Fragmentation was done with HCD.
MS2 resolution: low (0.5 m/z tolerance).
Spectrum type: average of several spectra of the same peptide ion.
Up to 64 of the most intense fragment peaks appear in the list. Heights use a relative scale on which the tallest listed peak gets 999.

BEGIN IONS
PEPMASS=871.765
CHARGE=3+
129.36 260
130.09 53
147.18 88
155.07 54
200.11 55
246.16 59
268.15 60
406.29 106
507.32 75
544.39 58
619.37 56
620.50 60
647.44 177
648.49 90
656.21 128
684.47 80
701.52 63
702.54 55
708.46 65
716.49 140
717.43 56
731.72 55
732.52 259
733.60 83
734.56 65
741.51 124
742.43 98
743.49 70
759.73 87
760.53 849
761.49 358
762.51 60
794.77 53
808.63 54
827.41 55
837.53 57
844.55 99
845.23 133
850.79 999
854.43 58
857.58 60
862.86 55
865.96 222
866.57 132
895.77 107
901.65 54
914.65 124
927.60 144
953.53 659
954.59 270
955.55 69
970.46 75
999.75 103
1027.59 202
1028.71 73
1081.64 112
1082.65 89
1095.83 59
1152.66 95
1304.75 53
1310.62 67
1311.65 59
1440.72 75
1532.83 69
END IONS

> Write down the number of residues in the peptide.
A total of 23 residues.

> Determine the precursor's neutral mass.
Taking the proton mass 1.00728 off the m/z and then multiplying by 3 gives 2612.273 Da.

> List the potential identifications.
RQFNTIPGLM[+15.9949]EGTAKPDYATC[+57.0215]VK
Confidence: 99%
Other candidates: n/a

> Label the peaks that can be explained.
130.09  y1-NH3
147.18  y1
246.16  y2
268.15  b2-NH3
406.29  y3
507.32  y4
647.44  b5
648.49  b5 M+1
656.21  y12++
731.72  b13++
732.52  a6
741.51  y6
760.53  b6
761.49  b6 M+1
850.79  y15++
857.58  b7
865.96  precursor-H2O+++
914.65  b8
927.60  y17++
953.53  y8
954.59  y8 M+1
999.75  a9
1027.59  b9
1028.71  b9 M+1
1081.64  y9
1082.65  y9 M+1
1152.66  y10
1310.62  y12
1311.65  y12 M+1
1532.83  b14

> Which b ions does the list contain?
b5, b6, b7, b8, b9, b13 and b14.

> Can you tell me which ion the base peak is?
The ion at m/z 850.79 is y15++, corresponding to the last 15 residues (LMEGTAKPDYATCVK), charge 2+.

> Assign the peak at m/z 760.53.
You are looking at b6 at m/z 760.53, which corresponds to the first 6 residues (RQFNTI), charge 1+.

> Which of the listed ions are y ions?
y1, y2, y3, y4, y6, y8, y9, y10, y12, y15 and y17.